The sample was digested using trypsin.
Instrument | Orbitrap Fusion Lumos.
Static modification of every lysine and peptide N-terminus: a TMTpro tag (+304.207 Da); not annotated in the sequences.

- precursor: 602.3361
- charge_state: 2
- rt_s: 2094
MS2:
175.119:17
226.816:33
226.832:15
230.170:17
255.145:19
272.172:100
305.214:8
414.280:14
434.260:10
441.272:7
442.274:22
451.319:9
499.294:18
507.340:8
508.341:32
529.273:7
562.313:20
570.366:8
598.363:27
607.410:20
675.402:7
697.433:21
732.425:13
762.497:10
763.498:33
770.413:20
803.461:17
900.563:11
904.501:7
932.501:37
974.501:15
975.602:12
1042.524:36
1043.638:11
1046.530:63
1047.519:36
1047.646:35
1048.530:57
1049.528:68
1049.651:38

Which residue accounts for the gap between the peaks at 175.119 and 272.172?
The match is proline (P): gap 97.053, residue mass 97.053.

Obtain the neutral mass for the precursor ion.
1202.658 Da, the result of (m/z minus 1.00728) times 2.

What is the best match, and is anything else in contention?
{"EQIGAEPR": "99%"}

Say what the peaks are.
y1 175.12 | y2 272.17 | y5 529.27 | y7 770.41 | b1 434.26 | b2 562.31 | b3 675.40 | b4 732.43 | b5 803.46 | b6 932.50 | y2-17 255.15 | a6 904.50 | tag ion 305.21

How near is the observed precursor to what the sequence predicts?
The error is -0.3 ppm, given a calculated m/z of 602.3363.